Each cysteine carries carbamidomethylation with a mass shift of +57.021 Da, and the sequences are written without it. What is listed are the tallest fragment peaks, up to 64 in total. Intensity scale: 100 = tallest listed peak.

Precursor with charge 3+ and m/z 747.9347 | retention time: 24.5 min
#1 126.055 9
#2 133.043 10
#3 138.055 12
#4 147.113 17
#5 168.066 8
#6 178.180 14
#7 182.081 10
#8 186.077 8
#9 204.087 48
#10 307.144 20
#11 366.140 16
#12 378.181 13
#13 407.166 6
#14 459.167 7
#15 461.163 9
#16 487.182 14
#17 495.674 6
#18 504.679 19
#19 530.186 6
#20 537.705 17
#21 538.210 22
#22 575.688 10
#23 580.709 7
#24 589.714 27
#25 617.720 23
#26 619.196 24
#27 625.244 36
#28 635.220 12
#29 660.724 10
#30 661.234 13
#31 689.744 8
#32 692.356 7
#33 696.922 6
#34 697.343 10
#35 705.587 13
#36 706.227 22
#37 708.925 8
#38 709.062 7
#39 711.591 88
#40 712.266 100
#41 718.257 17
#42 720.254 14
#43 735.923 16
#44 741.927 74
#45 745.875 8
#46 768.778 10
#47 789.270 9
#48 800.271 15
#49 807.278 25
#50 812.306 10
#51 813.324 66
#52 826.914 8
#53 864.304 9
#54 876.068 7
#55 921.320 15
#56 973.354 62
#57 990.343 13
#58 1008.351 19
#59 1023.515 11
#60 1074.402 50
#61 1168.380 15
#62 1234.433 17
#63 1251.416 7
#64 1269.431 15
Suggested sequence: (ac)-MDLSCSCATGGSCTCASSCK (confidence 90%)
Molecular formula: C81H136N26O36S6
Error: -5.0 ppm
Bonds covered: 4 of 19
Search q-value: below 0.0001
From protein: Putative metallothionein MT1DP (MT1DP, A1L3X4)
Protein's organism: Homo sapiens
Stretches of unproven order: M1-S12, T14-S18
Explained peaks:
147.11,y1
307.14,y2
813.32,y7
407.17,y7^2+
973.35,y8
487.18,y8^2+
718.26,b6-H2O
133.04,immonium C(cam)

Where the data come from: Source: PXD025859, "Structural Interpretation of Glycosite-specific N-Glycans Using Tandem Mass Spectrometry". Experimental condition: organism: Mus musculus; material: brain; treatment: untreated; extract: MAX glycopeptide enrichment. Proteins were digested with trypsin. Spectra from Orbitrap Fusion Lumos, fragmentation method HCD.